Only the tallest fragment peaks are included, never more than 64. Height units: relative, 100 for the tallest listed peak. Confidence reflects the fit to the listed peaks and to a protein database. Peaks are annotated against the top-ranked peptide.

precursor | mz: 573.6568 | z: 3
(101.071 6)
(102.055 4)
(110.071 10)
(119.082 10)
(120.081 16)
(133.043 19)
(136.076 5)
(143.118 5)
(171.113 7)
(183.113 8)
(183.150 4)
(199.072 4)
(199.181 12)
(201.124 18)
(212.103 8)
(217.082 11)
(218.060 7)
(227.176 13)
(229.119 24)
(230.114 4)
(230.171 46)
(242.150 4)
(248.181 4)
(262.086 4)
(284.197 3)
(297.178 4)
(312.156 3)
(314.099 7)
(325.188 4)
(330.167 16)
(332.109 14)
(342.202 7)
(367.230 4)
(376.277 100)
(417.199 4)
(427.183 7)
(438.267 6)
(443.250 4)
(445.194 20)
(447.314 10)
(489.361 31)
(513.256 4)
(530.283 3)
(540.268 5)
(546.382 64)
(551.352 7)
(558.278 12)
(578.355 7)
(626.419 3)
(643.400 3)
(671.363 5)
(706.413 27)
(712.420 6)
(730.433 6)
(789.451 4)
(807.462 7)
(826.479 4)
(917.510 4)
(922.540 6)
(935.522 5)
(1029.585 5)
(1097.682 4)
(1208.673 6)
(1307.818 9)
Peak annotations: y(1) = 376.277, y(2) = 489.361, y(3) = 546.382, y(4) = 706.413, y(5) = 807.462, y(7) = 935.522, b(2) = 229.119, b(3) = 330.167, b(4) = 445.194, b(5) = 558.278, b(6) = 671.363, y(5)-H2O = 789.451, y(7)-H2O = 917.510, b(3)-H2O = 312.156, b(4)-H2O = 427.183, b(5)-H2O = 540.268, a(2) = 201.124, a(4) = 417.199, a(5) = 530.283, int(LG-CO) = 143.118, int(LG) = 171.113, int(DT-H2O) = 199.072, int(IL-CO) = 199.181, int(GAT-H2O) = 212.103, int(DT) = 217.082, int(C[+57.0215]G) = 218.060, int(IL) = 227.176, int(GAT) = 230.114, int(LGA) = 242.150, int(TC[+57.0215]) = 262.086, int(LLG) = 284.197, int(DTD-H2O) = 314.099, int(DTD) = 332.109, int(DIL) = 342.202, int(TDIL) = 443.250, Imm-C(cam) = 133.043, tag ion = 230.171
Suggested sequence: LDTDILLGATC[+57.0215]GLK[+229.1629] (very strong, 99%)
Formula: C72[13C]4H132N17[15N]O24S | Bonds covered: 11 of 13 | From protein: Glycerol-3-phosphate phosphatase (PGP, A6NDG6) | Order not shown by the fragments: L1-D2, G8-A9

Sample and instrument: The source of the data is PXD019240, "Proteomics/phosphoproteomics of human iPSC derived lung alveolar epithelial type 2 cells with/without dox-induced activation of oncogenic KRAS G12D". This one is from Homo sapiens. Recorded for this sample: strain: iPSC line with NKX2-1 GFP and SFTPC tdTomato reporters; material: iPSC-derived alveolar epithelial type 2 cells; genotype: doxycycline-inducible KRAS G12D in AAVS1; extract: whole proteome; tmt mix: doxycycline vs vehicle. Digestion protease: trypsin. The spectra were recorded on Q Exactive HF-X. Fragments with a clear isotope pattern were recalculated as singly charged ions.